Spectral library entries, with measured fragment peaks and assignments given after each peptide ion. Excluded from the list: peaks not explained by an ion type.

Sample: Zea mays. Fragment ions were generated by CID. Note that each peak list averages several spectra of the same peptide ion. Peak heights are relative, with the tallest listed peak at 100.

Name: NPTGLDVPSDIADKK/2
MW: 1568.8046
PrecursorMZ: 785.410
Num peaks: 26
313.147 11 b3
352.156 6 b4-H2O
353.139 11 b4-NH3
370.163 8 b4
461.264 8 y4
466.222 9 b5-NH3
483.245 12 b5
574.345 14 y5
598.274 34 b6
669.346 10 a7
670.843 12 y13-H2O^2
679.851 21 y13^2
680.308 15 b7-NH3
680.344 17 y13^2 iso1
697.341 39 b7
728.377 39 y14^2
776.891 53 precursor-NH3^2
855.441 7 y8-H2O
873.455 100 y8
972.524 21 y9
996.447 8 b10
1087.546 27 y10
1200.632 8 y11
1257.652 19 y12
1295.591 6 b13
1358.693 8 y13
Confidence in the match: confident, 99%